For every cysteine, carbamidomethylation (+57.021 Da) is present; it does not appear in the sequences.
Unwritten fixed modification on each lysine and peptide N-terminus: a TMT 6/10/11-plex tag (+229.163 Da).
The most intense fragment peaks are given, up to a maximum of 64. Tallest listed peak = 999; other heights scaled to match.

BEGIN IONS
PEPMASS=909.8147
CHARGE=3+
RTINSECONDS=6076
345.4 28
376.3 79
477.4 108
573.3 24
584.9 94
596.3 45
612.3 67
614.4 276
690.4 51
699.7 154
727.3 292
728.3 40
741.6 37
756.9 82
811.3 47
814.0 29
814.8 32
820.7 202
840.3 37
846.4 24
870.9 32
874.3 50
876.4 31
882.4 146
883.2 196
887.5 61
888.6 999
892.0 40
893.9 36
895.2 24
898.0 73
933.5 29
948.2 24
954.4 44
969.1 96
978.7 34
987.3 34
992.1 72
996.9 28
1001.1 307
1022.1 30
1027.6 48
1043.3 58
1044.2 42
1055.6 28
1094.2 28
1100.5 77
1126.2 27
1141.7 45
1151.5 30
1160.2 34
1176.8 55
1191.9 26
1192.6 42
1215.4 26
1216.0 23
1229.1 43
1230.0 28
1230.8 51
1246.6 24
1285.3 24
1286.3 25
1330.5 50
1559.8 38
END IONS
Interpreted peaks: 376.3 is y1 +K, 477.4 is y2 +T, 614.4 is y3 +H, 840.3 is y5 +LI, 954.4 is y6 +N, 1055.6 is y7 +T, 584.9 is y8 2+ +L, 699.7 is y11 2+ +GGD, 756.9 is y12 2+ +D, 870.9 is y14 2+ +LD, 612.3 is b4, 874.3 is b6 +N(+0.98)M(+15.99), 987.3 is b7 +I, 1100.5 is b8 +L, 1215.4 is b9 +D, 1330.5 is b10 +D, 1559.8 is b13 +GGD, 887.5 is b15 2+ +LT, 1126.2 is b19 2+, 1176.8 is b20 2+ +T, 596.3 is y3-H2O, 727.3 is y4 or b5, 1001.1 is y16 2+ or b17 2+
Peptide call: DGPLN(+0.98)M(+15.99)ILDDGGDLTNLIHTK
Conf.: very high, 98%
Other contenders: n/a
Modifications: deamidation on N5 and oxidation on M6
Formula: C112[13C]8H197N27[15N]2O40S
Mass error: +0.7 ppm
Explained intensity: 41%
Bonds covered: 13 of 20
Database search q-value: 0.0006
Precursor neutral mass: 2726.422 Da

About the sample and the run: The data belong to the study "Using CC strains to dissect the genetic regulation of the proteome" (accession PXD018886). This sample is of Mus musculus origin. The sample: material: liver; strain: Collaborative Cross inbred strains (mixed); mixed: 10 Collaborative Cross mice of both sexes plus pooled reference channel. The protease here was trypsin. Instrument: Orbitrap Fusion Lumos; fragmentation: CID. Low-resolution MS/MS; allow 0.5 m/z on fragment masses.